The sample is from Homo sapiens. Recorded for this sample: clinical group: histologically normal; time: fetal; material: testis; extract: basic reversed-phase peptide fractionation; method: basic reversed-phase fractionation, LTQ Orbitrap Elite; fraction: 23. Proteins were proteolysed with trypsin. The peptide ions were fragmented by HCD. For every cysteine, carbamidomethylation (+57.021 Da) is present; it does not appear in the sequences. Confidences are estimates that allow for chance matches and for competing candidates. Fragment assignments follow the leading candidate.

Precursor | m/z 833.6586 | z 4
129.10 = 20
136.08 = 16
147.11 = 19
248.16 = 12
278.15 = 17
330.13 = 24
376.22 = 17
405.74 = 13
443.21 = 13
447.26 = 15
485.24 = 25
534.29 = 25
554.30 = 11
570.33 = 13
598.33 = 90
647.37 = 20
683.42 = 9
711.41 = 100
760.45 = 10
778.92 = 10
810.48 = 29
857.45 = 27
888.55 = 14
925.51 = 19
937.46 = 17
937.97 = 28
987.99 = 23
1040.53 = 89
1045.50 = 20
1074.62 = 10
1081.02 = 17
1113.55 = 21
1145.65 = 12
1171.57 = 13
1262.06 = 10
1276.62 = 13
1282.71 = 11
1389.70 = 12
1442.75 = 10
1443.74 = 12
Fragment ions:
147.11 y1+
248.16 y2+
376.22 y4+
447.26 y5+
534.29 y6+
647.37 y7+
760.45 y8+
888.55 y9+
1074.62 y11+
1145.65 y12+
1282.71 y13+
1442.75 y14+
857.45 y17++
937.46 y18++
987.99 y19++
1045.50 y20++
1081.02 y21++
485.24 b4+
598.33 b5+
711.41 b6+
810.48 b7+
405.74 b7++
925.51 b8+
1040.53 b9+
1171.57 b10+
129.10 y1-H2O+
570.33 a5+
683.42 a6+
330.13 int. VDD
443.21 int. LVDD
937.97 y18++ isotope
1443.74 y14+ isotope
Match: (+43.01)-DRVAILVDDMADTCGTICHAADKLLSAGATK (99%)
Modifications: carbamylation on the N-terminus | Precursor mass error: +1.4 ppm | Matched intensity: 88% | Protein's organism: Homo sapiens | Measured neutral mass: 3330.605 Da | Order taken from the database: D1-A4, G15-I17, A21-D22, G28-A29